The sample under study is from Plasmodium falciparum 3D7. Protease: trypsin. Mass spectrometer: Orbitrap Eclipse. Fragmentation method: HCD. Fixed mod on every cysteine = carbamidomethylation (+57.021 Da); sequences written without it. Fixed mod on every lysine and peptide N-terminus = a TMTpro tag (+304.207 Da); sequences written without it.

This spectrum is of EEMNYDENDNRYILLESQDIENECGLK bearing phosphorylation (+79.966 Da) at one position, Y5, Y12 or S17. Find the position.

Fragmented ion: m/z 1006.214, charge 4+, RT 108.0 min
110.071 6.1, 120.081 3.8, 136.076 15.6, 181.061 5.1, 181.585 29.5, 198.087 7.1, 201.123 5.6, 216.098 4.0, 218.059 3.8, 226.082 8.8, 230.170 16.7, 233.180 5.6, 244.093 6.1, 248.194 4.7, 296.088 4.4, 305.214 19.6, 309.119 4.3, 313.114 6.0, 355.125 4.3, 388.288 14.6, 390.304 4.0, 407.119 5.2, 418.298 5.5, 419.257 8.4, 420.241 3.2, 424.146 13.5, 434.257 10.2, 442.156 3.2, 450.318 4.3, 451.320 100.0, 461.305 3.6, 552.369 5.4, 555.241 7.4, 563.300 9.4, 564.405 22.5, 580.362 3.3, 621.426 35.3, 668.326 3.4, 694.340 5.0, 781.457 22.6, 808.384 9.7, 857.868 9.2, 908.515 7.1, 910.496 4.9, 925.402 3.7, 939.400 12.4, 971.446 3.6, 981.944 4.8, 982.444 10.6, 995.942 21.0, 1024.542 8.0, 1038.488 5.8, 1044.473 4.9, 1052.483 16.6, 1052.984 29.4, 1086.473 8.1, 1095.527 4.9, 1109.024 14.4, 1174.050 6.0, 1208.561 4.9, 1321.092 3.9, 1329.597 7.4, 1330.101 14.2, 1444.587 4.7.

The fragment evidence, b13^2 at 995.942, b14^2 at 1052.483 and b15^2 at 1109.024, agrees with S17 but not with Y12. Take b13^2 at 995.942, b14^2 at 1052.483 and b15^2 at 1109.024: this evidence fits S17 and not Y5. The answer is S17, corresponding to EEMNYDENDNRYILLES(+79.97)QDIENECGLK.

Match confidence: confident, 99%
Peak annotations: 451.32: y1, 564.41: y2, 621.43: y3, 781.46: y4, 910.50: y5, 1024.54: y6, 434.26: b1, 563.30: b2, 694.34: b3, 808.38: b4, 971.45: b5, 1086.47: b6, 1444.59: b9, 857.87: b11^2, 939.40: b12^2, 995.94: b13^2, 1052.48: b14^2, 1109.02: b15^2, 1329.60: b19-H3PO4^2, 216.10: internal EN-CO, 218.06: internal CG, 226.08: internal EN-H2O, 244.09: internal EN, 136.08: imm(Y), 305.21: cleaved tag, 1052.98: b14^2+i, 1330.10: b19-H3PO4^2+i